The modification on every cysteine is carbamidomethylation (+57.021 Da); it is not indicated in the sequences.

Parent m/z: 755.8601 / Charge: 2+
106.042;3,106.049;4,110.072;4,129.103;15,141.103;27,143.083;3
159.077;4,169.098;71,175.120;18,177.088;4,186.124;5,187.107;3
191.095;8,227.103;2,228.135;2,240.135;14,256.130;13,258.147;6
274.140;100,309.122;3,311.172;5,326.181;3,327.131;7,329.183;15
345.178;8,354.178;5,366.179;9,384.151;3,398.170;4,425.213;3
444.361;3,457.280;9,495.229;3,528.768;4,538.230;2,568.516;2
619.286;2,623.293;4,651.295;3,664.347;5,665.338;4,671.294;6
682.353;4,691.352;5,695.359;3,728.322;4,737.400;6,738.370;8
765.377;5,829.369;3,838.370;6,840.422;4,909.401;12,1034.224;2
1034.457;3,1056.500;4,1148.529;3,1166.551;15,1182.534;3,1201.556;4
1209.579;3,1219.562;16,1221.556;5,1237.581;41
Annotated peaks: y(1) +S = 106.05 | y(2) +A = 177.09 | y(3) +P = 274.14 | y(4) +A = 345.18 | y(8) = 671.29 | y(9) +G = 728.32 | y(10) +T = 829.37 | y(14) = 1182.53 | y(16) 2+ +KA = 691.35 | b(2) +EK = 258.15 | b(3) +A = 329.18 | b(7) = 682.35 | b(9) +TG = 840.42 | b(13) = 1166.55 | b(14) +A = 1237.58 | b(14) 2+ = 619.29 | y(2)-H2O = 159.08 | y(3)-H2O = 256.13 | b(2)-H2O = 240.14 | b(3)-H2O = 311.17 | b(7)-H2O = 664.35 | b(7)-NH3 = 665.34 | b(8)-H2O = 765.38 | b(13)-H2O = 1148.53 | b(14)-H2O = 1219.56 | int(AP-CO) = 141.10 | int(AP) = 169.10 | int(PGGD) = 327.13 | int(PAGQ) = 354.18 | int(PGGDA) = 398.17
Proposed peptides:
#1 EKAPAGQTGPGGDAPAS	99%
Molecular formula: C62H99N19O25
Calculated mass: 1509.7059 Da
Precursor error: -0.2 ppm
Cleavages seen: 10 of 16
Source protein: DNA repair protein RadA (radA, A0ABY3Z285)
Organism: Streptomyces rimosus
Precursor neutral mass: 1509.706 Da

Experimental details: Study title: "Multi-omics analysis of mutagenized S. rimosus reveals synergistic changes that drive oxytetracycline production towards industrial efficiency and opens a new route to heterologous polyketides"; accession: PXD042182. The sample was sourced from Streptomyces rimosus subsp. rimosus. Conditions of this sample: material: cells. Proteins were proteolysed with trypsin. Instrument for these spectra: Q Exactive HF. Peaks come from MaxQuant's processed lists, in which most multiply charged fragments are given as 1+.